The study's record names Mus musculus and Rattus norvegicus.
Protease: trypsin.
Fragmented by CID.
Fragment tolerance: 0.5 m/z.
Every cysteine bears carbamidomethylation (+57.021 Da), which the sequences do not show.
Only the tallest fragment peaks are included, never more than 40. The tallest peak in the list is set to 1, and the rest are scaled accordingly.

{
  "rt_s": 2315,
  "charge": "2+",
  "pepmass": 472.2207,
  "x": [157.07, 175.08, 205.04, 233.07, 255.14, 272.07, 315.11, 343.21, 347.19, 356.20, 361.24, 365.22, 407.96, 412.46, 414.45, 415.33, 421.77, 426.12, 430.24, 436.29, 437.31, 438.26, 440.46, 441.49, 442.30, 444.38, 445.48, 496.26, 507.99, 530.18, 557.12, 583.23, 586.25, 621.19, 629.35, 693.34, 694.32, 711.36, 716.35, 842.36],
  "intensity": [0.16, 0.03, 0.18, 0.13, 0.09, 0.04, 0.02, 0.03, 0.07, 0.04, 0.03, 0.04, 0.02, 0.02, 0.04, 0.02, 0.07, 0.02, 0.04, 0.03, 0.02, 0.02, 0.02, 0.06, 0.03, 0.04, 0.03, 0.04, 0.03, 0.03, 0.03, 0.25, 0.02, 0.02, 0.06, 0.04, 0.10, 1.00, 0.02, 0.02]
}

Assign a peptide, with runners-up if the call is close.
TMQSMFAK [very strong]

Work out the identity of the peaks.
| m/z | ion |
|---|---|
| 205.04 | a2 |
| 233.07 | b2 |
| 343.21 | b3-H2O |
| 356.20 | y6++ |
| 361.24 | b3 |
| 365.22 | y3 |
| 421.77 | y7++ |
| 430.24 | b4-H2O |
| 496.26 | y4 |
| 583.23 | y5 |
| 693.34 | y6-H2O |
| 694.32 | y6-NH3 |
| 711.36 | y6 |
| 842.36 | y7 |

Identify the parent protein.
Isoform A of Receptor-type tyrosine-protein phosphatase delta (Ptprd, Q64487-2, Mus musculus), residues 396 to 403 (other genes whose proteins hold it: 4).